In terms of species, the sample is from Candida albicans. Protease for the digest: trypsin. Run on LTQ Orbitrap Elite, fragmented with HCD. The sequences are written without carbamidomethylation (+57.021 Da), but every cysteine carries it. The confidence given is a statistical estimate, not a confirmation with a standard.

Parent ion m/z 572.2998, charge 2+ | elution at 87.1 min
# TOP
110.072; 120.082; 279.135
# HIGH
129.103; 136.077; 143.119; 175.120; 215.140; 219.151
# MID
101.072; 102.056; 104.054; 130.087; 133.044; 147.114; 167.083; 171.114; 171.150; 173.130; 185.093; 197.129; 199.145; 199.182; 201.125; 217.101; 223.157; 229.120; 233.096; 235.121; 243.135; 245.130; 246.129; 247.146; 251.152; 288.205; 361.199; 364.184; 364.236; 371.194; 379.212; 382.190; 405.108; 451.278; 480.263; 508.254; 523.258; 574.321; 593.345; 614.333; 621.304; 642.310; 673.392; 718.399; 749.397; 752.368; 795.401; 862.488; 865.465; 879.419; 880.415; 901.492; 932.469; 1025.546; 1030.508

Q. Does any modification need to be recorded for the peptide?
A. No.

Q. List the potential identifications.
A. IEQLHPFPY
Confidence: confident

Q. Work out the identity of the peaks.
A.
* 279.14 = y2
* 523.26 = y4
* 1030.51 = y8
* 243.14 = b2
* 371.19 = b3
* 718.40 = b6
* 865.47 = b7
* 215.14 = a2
* 223.16 = int(LH-CO)
* 235.12 = int(HP)
* 245.13 = int(PF)
* 251.15 = int(LH)
* 379.21 = int(QLH)
* 382.19 = int(HPF)
* 508.25 = int(EQLH)
* 101.07 = imm(Q)
* 102.06 = imm(E)
* 110.07 = imm(H)
* 120.08 = imm(F)
* 136.08 = imm(Y)

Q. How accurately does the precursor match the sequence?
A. Calculated m/z 572.2953 implies an error of +7.9 ppm.

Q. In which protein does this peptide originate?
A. 2-oxoglutarate dehydrogenase, mitochondrial (KGD1, A0A1D8PJ26), residues 904 to 912.

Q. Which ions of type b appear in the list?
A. b2, b3, b6 and b7.

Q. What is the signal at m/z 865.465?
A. The peak at m/z 865.465 is b7: the first 7 residues (IEQLHPF), charge 1+.